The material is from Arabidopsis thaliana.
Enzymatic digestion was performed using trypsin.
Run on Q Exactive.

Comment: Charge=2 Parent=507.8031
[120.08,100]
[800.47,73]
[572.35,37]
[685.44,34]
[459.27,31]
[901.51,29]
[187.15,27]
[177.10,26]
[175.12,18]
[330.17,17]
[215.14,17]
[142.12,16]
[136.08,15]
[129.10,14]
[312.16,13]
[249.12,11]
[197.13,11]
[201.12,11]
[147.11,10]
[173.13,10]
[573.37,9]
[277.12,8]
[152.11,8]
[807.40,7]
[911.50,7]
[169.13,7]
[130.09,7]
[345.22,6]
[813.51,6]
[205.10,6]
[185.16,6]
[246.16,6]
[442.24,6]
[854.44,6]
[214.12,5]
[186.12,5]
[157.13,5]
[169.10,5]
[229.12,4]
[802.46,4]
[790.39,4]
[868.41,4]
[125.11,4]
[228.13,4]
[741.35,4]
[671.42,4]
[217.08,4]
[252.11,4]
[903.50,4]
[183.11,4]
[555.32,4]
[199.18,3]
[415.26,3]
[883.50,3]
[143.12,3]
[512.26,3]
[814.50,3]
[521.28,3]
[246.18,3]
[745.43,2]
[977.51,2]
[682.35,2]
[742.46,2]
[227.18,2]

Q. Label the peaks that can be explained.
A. y1 +R (175.12), y2 +A (246.16), y3 +V (345.22), y4 +N (459.27), y5 +L (572.35), y6 +L (685.44), y7 +D (800.47), y8 +T (901.51), b2 +LT (215.14), b3 +D (330.17), y4-NH3 (442.24), y8-H2O (883.50), b2-H2O (197.13), b3-H2O (312.16), a2 (187.15), internal-NV-CO (186.12), internal-LL-CO (199.18), internal-DL-CO (201.12), internal-NV (214.12), internal-TD (217.08), internal-LL (227.18), internal-LN (228.13), internal-DL (229.12)

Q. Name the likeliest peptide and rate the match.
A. {"LTDLLNVAR": "very strong"}

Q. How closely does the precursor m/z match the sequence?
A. The m/z should be 507.8007 in theory, so the error is +4.6 ppm.

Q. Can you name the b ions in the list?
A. b2 and b3.

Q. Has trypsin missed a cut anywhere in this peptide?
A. No missed sites.